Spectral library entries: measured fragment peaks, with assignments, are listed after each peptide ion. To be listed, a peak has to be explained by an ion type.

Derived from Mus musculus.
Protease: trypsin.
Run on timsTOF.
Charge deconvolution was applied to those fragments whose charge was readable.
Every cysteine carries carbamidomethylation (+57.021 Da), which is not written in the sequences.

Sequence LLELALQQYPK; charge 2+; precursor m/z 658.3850
101.071 / 30 Q immonium, 102.055 / 27 E immonium, 129.102 / 100 y1-H2O, 130.086 / 25 y1-NH3, 136.076 / 89 Y immonium, 147.113 / 44 y1, 199.180 / 83 a2, 227.175 / 53 b2, 244.165 / 33 y2, 356.219 / 21 b3,
776.440 / 16 y6, 847.471 / 21 y7, 960.554 / 18 y8, 1089.596 / 21 y9
ID confidence: 99%

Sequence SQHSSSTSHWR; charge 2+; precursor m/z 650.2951
110.072 / 100 H immonium, 175.119 / 13 y1, 199.072 / 4 b2-NH3, 216.098 / 15 b2, 225.098 / 21 HS internal, 335.147 / 16 b3-H2O, 336.130 / 3 b3-NH3, 353.159 / 23 b3, 361.198 / 5 y2, 440.189 / 3 b4,
585.292 / 3 y4, 641.296 / 7 parent-H2O++, 773.368 / 12 y6, 860.398 / 48 y7, 947.432 / 87 y8, 1066.482 / 27 y9-H2O, 1084.495 / 41 y9
ID confidence: 99%